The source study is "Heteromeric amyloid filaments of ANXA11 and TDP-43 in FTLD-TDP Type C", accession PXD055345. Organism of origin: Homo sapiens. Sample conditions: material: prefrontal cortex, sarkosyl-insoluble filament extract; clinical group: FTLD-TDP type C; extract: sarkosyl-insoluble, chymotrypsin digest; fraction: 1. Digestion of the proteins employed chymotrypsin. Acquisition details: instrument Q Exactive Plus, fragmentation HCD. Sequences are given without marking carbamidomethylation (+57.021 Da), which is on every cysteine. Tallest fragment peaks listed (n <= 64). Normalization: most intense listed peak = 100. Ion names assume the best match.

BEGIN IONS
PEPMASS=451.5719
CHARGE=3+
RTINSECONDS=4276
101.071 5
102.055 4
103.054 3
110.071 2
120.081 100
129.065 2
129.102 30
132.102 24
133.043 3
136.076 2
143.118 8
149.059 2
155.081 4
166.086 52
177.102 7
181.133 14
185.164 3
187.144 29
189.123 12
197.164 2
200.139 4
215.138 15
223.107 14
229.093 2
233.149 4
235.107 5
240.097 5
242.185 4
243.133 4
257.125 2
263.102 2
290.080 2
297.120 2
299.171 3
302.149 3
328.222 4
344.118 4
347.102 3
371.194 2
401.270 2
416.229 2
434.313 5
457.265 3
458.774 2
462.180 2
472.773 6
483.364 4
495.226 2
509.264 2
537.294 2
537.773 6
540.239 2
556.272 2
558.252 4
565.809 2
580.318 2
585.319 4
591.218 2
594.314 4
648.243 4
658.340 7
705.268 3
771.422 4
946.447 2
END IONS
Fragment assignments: y1 +F at 166.086, y2 +G at 223.107, b2 +LK at 242.185, b4 +KI at 483.364, b8++ at 472.773, b9++ +E at 537.294, b10++ +G at 565.809, b11++ +G at 594.314, internal PG at 155.081, internal CE at 290.080, internal PGF at 302.149, internal CEG at 347.102, internal PGFC at 462.180, internal PGFCE at 591.218, internal PGFCEG at 648.243, Imm-E at 102.055, Imm-F at 120.081, Imm-C(cam) at 133.043
Best hit: LKKIPGFCEGGF
Match confidence: 0.99
Modifications: only the fixed ones
Monoisotopic mass: 1351.6958 Da
Error: -1.5 ppm
Share of listed intensity explained: 46%
Cleavages seen: 6 of 11
Protein match: Serine incorporator 3 (SERINC3, Q13530)
Residues: 65-76
Organism: Homo sapiens
Observed mass: 1351.694 Da
Order taken from the database: L1-K2, K3-I4, P5-C8